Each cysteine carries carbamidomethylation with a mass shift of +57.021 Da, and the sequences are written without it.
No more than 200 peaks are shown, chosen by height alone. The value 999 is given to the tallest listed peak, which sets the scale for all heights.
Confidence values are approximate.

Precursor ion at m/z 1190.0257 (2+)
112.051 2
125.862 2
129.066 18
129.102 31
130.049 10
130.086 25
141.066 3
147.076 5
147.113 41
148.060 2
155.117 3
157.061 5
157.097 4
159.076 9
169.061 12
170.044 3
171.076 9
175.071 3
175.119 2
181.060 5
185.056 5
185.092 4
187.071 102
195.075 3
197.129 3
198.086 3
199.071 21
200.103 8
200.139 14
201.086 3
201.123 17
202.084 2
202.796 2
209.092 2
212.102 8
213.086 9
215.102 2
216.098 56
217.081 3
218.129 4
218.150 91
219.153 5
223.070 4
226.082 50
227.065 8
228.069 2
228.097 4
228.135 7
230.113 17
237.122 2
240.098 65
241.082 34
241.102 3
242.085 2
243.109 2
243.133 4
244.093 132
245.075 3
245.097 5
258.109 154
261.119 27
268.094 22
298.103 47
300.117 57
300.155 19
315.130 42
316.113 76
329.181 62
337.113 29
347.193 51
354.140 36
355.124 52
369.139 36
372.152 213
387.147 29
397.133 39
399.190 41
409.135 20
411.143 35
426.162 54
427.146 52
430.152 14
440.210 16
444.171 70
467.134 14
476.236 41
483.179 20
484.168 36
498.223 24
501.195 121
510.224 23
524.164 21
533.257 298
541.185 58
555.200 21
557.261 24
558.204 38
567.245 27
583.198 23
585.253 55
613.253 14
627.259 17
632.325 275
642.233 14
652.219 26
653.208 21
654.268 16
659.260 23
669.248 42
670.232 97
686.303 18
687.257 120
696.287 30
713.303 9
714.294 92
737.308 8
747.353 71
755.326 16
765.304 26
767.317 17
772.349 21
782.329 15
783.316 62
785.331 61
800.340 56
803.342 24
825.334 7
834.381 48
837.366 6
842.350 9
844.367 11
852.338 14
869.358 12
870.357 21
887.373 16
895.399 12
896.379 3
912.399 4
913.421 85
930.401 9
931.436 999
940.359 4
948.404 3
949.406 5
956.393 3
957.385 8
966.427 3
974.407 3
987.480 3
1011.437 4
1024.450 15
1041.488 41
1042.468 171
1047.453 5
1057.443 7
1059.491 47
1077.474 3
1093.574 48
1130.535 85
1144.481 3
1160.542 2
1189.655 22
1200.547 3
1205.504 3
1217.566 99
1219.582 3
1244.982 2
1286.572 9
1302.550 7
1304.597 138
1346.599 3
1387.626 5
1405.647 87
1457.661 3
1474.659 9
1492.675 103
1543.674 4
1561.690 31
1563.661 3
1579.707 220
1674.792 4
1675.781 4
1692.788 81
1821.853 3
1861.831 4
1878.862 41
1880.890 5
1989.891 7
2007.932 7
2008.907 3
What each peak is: 147.113 (y1+ +K) | 218.150 (y2+ +A) | 347.193 (y3+ +E) | 476.236 (y4+ +E) | 533.257 (y5+ +G) | 632.325 (y6+ +V) | 747.353 (y7+ +D) | 834.381 (y8+ +S) | 931.436 (y9+ +P) | 1059.491 (y10+ +Q) | 1130.535 (y11+ +A) | 1217.566 (y12+ +S) | 1304.597 (y13+ +S) | 1405.647 (y14+ +T) | 1492.675 (y15+ +S) | 1579.707 (y16+ +S) | 1692.788 (y17+ +I) | 1878.862 (y19+ +GE) | 244.093 (b2+ +NE) | 372.152 (b3+ +Q) | 501.195 (b4+ +E) | 687.257 (b6+ +GE) | 800.340 (b7+ +I) | 887.373 (b8+ +S) | 974.407 (b9+ +S) | 129.102 (y1-H2O+) | 130.086 (y1-NH3+) | 200.139 (y2-H2O+) | 201.123 (y2-NH3+) | 329.181 (y3-H2O+) | 913.421 (y9-H2O+) | 1041.488 (y10-H2O+) | 1042.468 (y10-NH3+) | 557.261 (y11-NH3++) | 1200.547 (y12-NH3+) | 1387.626 (y14-H2O+) | 1474.659 (y15-H2O+) | 1561.690 (y16-H2O+) | 1674.792 (y17-H2O+) | 1861.831 (y19-NH3+) | 1989.891 (y20-H2O+) | 226.082 (b2-H2O+) | 227.065 (b2-NH3+) | 354.140 (b3-H2O+) | 355.124 (b3-NH3+) | 483.179 (b4-H2O+) | 484.168 (b4-NH3+) | 541.185 (b5-NH3+) | 669.248 (b6-H2O+) | 670.232 (b6-NH3+) | 782.329 (b7-H2O+) | 783.316 (b7-NH3+) | 869.358 (b8-H2O+) | 956.393 (b9-H2O+) | 957.385 (b9-NH3+) | 1057.443 (b10-H2O+) | 1144.481 (b11-H2O+) | 1302.550 (b13-H2O+) | 216.098 (a2+) | 659.260 (a6+) | 772.349 (a7+) | 141.066 (int. SA-H2O) | 147.076 (int. SS-CO) | 157.061 (int. SS-H2O) | 157.097 (int. VG) | 159.076 (int. SA) | 169.061 (int. EG-H2O) | 175.071 (int. SS) | 185.092 (int. PS) | 187.071 (int. EG) | 200.103 (int. AQ) | 201.086 (int. EA) | 215.102 (int. DV) | 230.113 (int. EQ-CO) | 240.098 (int. EQ-H2O) | 243.133 (int. EI) | 258.109 (int. EQ) | 298.103 (int. EGE-H2O) | 300.117 (int. PSD) | 300.155 (int. GEI) | 315.130 (int. QEG) | 316.113 (int. EGE) | 399.190 (int. PSDV) | 444.171 (int. EQEG) | 585.253 (int. PSDVGE) | 219.153 (y2+ isotope) | 228.069 (b2-NH3+ isotope) | 241.102 (int. EQ-H2O isotope) | 245.097 (b2+ isotope) | 1675.781 (y17-H2O+ isotope)
Interpretation: NEQEGEISSTSSAQPSDVGEEAK
Confidence in the match: almost certain
PTMs: none; Molecular formula: C94H151N27O45; Theoretical neutral mass: 2378.0357 Da; Bond coverage: 20 of 22

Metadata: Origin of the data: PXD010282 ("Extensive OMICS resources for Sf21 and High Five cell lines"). Species in the dataset: Spodoptera frugiperda and Trichoplusia ni. Experimental condition: strain: Sf21; material: cells; extract: tryptic peptides, high pH reversed-phase prefractionated; method: MaxQuant Andromeda peak list, HCD FTMS. Proteins were subjected to digestion with trypsin. Fragment peaks have been charge-reduced to 1+ wherever their charge could be determined.